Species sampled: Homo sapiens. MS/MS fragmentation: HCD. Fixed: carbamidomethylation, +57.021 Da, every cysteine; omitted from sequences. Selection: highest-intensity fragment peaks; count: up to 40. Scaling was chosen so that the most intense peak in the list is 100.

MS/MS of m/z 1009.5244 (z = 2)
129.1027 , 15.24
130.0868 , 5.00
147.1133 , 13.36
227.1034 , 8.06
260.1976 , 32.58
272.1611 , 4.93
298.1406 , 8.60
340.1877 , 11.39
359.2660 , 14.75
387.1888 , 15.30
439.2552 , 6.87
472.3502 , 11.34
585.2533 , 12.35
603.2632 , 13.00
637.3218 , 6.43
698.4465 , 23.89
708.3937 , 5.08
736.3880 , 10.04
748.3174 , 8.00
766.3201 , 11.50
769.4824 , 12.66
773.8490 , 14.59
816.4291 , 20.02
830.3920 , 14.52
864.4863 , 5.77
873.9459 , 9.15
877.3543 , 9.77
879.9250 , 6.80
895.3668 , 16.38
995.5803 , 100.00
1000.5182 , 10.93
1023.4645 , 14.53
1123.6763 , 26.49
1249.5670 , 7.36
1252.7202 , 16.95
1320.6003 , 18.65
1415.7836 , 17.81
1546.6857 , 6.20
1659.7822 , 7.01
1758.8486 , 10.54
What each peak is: 147.1133 -> y(1), 260.1976 -> y(2), 359.2660 -> y(3), 472.3502 -> y(4), 698.4465 -> y(6), 769.4824 -> y(7), 995.5803 -> y(9), 1123.6763 -> y(10), 1252.7202 -> y(11), 1415.7836 -> y(12), 708.3937 -> y(12)^2, 816.4291 -> y(14)^2, 873.9459 -> y(15)^2, 272.1611 -> b(3), 387.1888 -> b(4), 603.2632 -> b(6), 766.3201 -> b(7), 895.3668 -> b(8), 1023.4645 -> b(9), 1249.5670 -> b(11), 1320.6003 -> b(12), 1546.6857 -> b(14), 773.8490 -> b(14)^2, 1659.7822 -> b(15), 830.3920 -> b(15)^2, 1758.8486 -> b(16), 879.9250 -> b(16)^2, 129.1027 -> y(1)-18, 130.0868 -> y(1)-17, 585.2533 -> b(6)-18, 748.3174 -> b(7)-18, 877.3543 -> b(8)-18, 1000.5182 -> parent-18^2, 227.1034 -> internal PE, 298.1406 -> internal PEA, 340.1877 -> internal PEL, 439.2552 -> internal PELV, 637.3218 -> internal PEAPEL
Possible peptides:
* TGIDSEYEKPEAPELVLK - 0.99
Modified residues: none | Elemental formula: C90H144N20O32 | Theoretical neutral mass: 2017.0256 Da | Explained intensity: 97% | Bond coverage: 12 of 17 | Neutral mass: 2017.034 Da | Stretches of unproven order: T1-I3, S5-E6, P10-E11, P13-E14